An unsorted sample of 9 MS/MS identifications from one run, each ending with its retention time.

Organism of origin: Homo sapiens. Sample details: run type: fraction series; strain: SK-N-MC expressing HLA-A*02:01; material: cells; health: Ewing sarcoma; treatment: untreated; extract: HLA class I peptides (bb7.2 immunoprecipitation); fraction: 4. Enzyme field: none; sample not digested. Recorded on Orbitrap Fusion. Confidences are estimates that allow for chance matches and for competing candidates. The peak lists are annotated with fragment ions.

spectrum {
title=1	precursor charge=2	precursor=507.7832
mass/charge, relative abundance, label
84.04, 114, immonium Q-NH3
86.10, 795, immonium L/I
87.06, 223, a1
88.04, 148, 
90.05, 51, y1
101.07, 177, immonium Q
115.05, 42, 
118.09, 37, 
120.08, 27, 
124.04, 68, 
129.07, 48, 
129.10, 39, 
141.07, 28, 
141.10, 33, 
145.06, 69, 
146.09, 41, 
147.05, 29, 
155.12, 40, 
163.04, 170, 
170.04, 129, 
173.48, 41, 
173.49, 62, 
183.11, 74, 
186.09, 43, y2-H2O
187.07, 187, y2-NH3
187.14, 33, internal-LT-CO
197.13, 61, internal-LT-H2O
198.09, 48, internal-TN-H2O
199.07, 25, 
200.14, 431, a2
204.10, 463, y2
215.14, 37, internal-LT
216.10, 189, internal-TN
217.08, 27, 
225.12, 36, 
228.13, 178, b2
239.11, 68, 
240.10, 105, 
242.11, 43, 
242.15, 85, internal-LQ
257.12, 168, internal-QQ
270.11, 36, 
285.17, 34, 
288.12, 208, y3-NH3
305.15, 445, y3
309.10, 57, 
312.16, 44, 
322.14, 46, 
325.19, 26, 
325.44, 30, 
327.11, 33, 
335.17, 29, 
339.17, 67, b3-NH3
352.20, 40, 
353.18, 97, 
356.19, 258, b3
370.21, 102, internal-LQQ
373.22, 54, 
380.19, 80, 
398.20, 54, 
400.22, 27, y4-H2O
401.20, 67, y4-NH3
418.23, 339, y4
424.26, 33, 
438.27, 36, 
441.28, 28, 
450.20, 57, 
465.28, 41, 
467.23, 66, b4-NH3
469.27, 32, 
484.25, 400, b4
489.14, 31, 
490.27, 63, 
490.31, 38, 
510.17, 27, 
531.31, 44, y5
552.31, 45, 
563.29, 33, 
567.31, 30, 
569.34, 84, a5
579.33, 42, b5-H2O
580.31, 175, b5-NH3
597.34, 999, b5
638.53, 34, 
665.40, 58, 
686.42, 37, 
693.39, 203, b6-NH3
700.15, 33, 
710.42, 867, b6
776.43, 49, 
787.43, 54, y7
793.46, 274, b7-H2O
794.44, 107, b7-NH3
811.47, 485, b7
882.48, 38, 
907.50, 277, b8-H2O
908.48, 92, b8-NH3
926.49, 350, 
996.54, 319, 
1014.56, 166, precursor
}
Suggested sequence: NLQQILTNA
Est. probability: 0.99
Elution time: 78.3 minutes

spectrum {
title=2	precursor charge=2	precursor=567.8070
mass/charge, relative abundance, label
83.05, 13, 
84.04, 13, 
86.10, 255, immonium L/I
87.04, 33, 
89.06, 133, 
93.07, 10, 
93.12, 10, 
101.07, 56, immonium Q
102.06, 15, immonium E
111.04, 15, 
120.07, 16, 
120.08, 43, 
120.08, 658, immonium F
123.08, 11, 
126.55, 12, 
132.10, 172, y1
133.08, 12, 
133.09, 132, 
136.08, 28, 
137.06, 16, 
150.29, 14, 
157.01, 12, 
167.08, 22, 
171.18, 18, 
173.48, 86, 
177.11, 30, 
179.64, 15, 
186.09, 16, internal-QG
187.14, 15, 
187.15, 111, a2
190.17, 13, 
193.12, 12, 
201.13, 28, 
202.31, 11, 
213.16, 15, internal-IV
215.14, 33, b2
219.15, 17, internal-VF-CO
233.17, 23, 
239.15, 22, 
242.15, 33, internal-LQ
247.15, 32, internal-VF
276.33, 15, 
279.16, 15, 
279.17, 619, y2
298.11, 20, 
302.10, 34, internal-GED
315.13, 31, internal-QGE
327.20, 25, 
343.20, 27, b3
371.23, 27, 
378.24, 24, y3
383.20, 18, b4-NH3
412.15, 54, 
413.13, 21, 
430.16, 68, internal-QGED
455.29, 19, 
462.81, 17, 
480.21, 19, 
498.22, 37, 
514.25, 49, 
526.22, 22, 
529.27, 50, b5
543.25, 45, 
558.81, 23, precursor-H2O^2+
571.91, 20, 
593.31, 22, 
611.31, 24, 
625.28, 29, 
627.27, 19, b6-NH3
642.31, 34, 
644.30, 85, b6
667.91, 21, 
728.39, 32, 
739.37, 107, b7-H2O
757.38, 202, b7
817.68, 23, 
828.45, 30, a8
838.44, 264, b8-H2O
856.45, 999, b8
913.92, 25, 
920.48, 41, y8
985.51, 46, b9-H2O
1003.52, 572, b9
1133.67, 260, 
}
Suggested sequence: TLQGEDIVFL
Est. probability: 0.99
Elution time: 99.9 minutes

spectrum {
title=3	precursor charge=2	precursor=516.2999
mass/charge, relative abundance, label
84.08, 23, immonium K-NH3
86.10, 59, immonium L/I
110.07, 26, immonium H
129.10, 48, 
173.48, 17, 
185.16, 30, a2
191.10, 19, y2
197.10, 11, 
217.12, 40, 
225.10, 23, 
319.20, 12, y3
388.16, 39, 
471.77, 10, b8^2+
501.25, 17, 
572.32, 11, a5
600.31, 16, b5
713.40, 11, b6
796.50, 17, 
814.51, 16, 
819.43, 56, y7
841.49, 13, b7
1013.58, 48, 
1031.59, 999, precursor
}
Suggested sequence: VLSHYIKTA
Est. probability: 0.99
Elution time: 34.1 minutes

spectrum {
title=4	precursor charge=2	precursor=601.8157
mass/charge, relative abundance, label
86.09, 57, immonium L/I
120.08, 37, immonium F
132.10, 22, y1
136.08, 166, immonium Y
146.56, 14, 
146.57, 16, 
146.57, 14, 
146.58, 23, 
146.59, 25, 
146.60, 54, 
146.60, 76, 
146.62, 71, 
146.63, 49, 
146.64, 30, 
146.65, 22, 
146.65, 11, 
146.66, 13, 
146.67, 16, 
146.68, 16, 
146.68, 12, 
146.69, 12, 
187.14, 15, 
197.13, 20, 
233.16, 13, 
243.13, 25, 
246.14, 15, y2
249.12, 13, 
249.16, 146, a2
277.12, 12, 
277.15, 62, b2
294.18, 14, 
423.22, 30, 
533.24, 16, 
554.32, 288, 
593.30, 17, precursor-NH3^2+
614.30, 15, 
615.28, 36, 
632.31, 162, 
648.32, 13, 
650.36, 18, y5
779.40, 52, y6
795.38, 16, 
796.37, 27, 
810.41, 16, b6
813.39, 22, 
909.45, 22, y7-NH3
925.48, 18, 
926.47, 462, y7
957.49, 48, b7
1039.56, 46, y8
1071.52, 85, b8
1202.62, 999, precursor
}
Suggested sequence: YLFERTFNL
Est. probability: 0.99
Elution time: 85.6 minutes

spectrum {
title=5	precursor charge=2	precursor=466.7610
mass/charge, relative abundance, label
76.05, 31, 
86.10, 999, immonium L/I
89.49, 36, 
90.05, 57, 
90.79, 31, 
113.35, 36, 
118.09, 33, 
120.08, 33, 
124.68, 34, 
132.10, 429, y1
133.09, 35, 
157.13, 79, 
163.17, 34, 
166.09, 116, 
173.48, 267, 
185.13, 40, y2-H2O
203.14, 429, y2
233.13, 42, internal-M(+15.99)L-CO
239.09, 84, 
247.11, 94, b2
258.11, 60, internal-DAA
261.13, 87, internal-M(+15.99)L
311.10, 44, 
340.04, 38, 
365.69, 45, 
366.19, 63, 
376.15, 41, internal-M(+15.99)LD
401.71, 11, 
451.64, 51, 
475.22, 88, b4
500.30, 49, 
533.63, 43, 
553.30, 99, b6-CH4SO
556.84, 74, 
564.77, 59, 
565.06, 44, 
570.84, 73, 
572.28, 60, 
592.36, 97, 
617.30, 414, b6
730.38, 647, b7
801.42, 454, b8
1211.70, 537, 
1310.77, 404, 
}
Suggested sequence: VM(+15.99)LDAALAL
Est. probability: 0.99
Elution time: 90.4 minutes

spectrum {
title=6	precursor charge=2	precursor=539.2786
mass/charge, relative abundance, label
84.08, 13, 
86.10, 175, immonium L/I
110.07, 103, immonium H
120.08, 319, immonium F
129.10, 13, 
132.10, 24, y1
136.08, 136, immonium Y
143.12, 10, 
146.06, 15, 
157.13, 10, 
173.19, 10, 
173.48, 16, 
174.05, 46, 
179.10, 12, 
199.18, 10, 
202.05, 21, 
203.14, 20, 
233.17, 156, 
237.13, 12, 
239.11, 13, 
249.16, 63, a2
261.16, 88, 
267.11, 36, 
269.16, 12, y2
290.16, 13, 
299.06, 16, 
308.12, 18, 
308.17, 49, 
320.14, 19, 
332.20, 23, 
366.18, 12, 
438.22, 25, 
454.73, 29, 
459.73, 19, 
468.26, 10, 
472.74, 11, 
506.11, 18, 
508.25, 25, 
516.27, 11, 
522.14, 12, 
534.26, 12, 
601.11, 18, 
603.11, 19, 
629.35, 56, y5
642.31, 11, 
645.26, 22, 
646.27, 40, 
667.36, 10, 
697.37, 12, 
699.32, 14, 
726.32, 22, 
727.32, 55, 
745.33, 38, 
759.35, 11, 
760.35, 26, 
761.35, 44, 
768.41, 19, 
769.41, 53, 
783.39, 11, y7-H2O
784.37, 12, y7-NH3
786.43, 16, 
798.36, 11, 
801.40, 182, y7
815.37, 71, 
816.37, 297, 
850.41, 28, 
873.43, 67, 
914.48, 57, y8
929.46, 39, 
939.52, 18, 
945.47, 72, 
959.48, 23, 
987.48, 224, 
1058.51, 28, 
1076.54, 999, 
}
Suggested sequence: YLGDGRFHL
Est. probability: 0.98
Elution time: 61.0 minutes

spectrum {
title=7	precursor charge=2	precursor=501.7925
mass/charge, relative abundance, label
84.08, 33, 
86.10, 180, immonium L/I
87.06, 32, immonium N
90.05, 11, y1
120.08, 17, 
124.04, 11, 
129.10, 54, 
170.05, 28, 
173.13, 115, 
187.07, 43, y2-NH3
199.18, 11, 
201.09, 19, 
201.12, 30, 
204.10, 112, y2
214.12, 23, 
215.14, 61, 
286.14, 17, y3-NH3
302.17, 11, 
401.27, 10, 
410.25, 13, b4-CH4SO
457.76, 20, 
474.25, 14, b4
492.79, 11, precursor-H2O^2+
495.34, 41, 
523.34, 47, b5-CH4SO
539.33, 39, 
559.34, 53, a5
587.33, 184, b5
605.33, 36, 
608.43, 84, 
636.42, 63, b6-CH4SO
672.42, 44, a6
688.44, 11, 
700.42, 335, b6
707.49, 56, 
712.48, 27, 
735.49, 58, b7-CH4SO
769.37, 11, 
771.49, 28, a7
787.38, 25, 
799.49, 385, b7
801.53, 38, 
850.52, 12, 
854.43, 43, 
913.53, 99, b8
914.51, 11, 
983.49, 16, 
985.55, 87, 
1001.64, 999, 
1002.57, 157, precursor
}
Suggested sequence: RM(+15.99)GLIIVNA
Est. probability: 0.99
Elution time: 57.9 minutes

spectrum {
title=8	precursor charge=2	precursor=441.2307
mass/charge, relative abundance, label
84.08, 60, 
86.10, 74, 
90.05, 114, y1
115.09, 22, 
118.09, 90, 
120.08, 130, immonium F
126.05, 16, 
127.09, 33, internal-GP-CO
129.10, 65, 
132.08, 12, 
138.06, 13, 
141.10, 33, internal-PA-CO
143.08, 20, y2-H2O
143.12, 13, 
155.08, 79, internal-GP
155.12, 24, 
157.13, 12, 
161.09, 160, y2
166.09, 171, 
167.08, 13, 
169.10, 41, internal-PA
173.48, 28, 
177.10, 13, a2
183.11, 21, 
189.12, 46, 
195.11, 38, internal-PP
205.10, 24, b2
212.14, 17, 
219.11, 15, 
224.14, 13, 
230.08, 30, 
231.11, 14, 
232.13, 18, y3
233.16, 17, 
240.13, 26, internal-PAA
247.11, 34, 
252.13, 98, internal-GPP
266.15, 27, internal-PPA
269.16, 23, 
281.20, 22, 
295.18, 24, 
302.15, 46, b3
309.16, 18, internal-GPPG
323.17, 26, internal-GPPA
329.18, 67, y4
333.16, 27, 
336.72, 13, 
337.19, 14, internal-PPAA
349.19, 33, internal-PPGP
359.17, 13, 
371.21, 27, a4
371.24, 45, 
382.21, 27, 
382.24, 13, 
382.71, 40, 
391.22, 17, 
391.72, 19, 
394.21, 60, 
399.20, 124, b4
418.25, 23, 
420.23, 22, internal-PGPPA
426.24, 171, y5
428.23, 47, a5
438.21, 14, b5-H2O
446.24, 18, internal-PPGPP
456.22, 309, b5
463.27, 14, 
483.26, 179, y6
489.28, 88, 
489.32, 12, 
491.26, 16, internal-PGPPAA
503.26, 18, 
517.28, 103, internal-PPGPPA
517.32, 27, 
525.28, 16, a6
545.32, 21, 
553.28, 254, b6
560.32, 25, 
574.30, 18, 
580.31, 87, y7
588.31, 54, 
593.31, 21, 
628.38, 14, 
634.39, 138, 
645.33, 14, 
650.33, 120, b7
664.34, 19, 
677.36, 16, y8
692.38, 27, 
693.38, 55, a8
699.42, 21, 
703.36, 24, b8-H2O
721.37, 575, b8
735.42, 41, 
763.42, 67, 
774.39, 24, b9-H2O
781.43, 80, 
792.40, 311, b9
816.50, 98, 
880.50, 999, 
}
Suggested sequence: FGPPGPPAAA
Est. probability: 0.99
Probably mixed in: VM(+15.99)GKIFAV/2 at m/z 440.75, with y1 118.09, y2 189.12, b2 247.11, b5 545.32, y6 634.39, b6 692.38, b7 763.42, y7 781.43
Elution time: 55.1 minutes

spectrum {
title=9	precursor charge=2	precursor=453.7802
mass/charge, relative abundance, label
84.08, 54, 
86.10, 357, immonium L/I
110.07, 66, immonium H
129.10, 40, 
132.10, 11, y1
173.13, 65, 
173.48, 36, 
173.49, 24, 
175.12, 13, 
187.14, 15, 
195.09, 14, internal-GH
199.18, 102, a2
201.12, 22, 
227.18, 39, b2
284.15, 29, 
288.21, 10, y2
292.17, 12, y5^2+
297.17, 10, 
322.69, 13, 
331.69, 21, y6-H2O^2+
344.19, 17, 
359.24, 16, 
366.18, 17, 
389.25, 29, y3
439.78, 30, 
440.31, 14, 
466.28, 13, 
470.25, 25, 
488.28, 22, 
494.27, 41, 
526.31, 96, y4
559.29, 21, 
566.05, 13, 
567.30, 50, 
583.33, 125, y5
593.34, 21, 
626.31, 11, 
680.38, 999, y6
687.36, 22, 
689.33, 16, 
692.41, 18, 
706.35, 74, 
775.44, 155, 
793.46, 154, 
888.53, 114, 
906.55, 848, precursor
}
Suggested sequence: LLPGHTRL
Est. probability: 0.99
Elution time: 58.6 minutes